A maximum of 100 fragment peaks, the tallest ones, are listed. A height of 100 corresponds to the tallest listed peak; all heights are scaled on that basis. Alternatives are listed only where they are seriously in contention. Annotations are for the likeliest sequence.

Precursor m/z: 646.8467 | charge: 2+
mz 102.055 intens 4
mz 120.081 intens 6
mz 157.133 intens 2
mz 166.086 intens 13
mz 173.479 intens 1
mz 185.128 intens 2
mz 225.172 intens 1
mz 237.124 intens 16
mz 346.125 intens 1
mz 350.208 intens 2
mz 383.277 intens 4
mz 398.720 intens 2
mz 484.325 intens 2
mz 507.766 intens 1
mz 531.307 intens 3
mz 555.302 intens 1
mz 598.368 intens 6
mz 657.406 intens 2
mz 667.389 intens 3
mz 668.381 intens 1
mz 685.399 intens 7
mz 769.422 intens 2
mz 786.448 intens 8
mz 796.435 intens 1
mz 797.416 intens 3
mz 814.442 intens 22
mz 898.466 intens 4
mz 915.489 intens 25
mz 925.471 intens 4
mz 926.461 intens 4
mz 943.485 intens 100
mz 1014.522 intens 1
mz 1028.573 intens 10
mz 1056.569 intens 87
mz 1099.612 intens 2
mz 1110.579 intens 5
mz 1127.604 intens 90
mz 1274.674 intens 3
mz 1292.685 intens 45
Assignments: y1 166.086 | y2 237.124 | y3 350.208 | b3 383.277 | b4 484.325 | b5 598.368 | b6 685.399 | b7 814.442 | b8 943.485 | b9 1056.569 | b10 1127.604 | b6-H2O 667.389 | b7-H2O 796.435 | b7-NH3 797.416 | b7-H2O++ 398.720 | b8-H2O 925.471 | b8-NH3 926.461 | b10-NH3 1110.579 | b10-H2O++ 555.302 | a6 657.406 | a7 786.448 | a8 915.489 | a9 1028.573 | a10 1099.612 | parent 1292.685 | IA-CO internal 157.133 | IA internal 185.128 | SEE internal 346.125 | immonium E 102.055 | immonium F 120.081
Match: RLITNSEEIAF 99%
Formula: C57H93N15O19; Monoisotopic mass: 1291.6772 Da; Error: +1.3 ppm; Matched intensity: 96%; Bond coverage: 8 of 10; Taxon: Homo sapiens; Measured neutral mass: 1291.679 Da

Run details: Species: Homo sapiens. Sample details: run type: fraction series; strain: SK-N-MC expressing HLA-A*02:01; material: cells; health: Ewing sarcoma; treatment: untreated; extract: HLA class I peptides (bb7.2 immunoprecipitation); fraction: 4. No protease digestion was performed before the peptides were measured. MS instrument: Orbitrap Fusion.